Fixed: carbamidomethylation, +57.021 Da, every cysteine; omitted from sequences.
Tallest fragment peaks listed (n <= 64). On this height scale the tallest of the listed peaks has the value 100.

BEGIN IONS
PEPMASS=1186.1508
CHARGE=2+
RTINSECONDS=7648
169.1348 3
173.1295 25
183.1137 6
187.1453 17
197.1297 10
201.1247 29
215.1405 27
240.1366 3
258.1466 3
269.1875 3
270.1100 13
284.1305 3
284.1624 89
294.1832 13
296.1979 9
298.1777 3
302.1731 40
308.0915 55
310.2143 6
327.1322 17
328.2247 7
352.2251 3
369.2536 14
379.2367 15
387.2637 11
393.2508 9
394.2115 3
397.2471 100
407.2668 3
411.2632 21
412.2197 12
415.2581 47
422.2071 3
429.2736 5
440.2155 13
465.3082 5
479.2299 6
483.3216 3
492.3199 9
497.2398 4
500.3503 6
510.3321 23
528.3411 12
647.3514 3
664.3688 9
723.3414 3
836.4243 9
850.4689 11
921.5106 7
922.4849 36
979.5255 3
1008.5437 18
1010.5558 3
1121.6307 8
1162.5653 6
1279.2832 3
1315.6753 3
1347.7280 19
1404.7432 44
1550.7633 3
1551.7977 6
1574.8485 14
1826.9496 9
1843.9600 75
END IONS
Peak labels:
a2: 173.1295
b2-H2O: 183.1137
internal TL-CO: 187.1453
internal TL-H2O: 197.1297
b2: 201.1247
internal TL: 215.1405
internal ASV-H2O: 240.1366
internal ASV: 258.1466
internal PGD: 270.1100
b3-H2O: 284.1624
y2: 294.1832
b3: 302.1731
internal TLI-H2O: 310.2143
internal PGDG: 327.1322
internal TLI: 328.2247
a4: 387.2637
b4-H2O: 397.2471
y3: 407.2668
b4: 415.2581
internal PGDGI: 440.2155
internal PGDGIG: 497.2398
a5: 500.3503
b5-H2O: 510.3321
b5: 528.3411
y5-NH3: 647.3514
y5: 664.3688
y7: 850.4689
y8: 921.5106
y18++: 922.4849
y9: 1008.5437
b12: 1121.6307
y12: 1347.7280
y13: 1404.7432
y15: 1574.8485
y18-NH3: 1826.9496
y18: 1843.9600
Top candidate: TVTLIPGDGIGPEISASVQEIFK
Conf.: 99%
Mods: none
Theoretical neutral mass: 2370.2682 Da
Matched intensity: 78%
Backbone bonds with an ion: 14 of 22
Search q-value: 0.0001
Protein match: Isocitrate dehydrogenase [NAD] subunit, mitochondrial (IscW_ISCW004116, B7PHM9)
Protein positions: 28-50
Measured neutral mass: 2370.287 Da

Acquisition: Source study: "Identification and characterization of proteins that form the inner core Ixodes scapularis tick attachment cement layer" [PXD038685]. The study covers Ixodes scapularis and Oryctolagus cuniculus. The sample: extract: urea protein extract, trypsin digest. Protease for the digest: trypsin. Data were collected on Q Exactive HF.